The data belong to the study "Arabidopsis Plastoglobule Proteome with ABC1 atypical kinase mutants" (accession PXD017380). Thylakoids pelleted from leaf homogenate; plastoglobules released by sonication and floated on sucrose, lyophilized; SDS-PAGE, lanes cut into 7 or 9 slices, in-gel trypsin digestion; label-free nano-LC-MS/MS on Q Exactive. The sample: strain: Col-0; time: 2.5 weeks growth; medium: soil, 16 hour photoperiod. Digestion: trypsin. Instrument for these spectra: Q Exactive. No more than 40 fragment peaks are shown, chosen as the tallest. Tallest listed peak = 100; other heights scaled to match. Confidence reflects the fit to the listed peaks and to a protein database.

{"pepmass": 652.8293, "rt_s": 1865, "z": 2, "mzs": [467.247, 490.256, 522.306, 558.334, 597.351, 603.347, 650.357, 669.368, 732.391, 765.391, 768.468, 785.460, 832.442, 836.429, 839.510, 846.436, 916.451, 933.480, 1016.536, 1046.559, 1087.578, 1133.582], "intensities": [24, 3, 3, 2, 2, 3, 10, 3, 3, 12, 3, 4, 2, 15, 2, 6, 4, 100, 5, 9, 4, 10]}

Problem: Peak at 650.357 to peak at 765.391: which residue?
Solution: Between the peaks lies a gap of 115.034, matching aspartate (D), for which the residue mass is 115.027.

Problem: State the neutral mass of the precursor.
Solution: It comes to 1303.644 Da, via (m/z − 1.00728) × 2.

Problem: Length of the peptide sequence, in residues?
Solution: 11 amino acid residues.

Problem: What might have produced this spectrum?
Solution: {"EEIPADQYALR": 0.99}

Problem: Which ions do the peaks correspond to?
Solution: 467.247 y8++, 522.306 y4+, 650.357 y5+, 765.391 y6+, 836.429 y7+, 916.451 y8-NH3+, 933.480 y8+, 1046.559 y9+

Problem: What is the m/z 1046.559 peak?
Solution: mz=1046.559; ion=y9+; description=the last 9 residues (IPADQYALR), charge 1+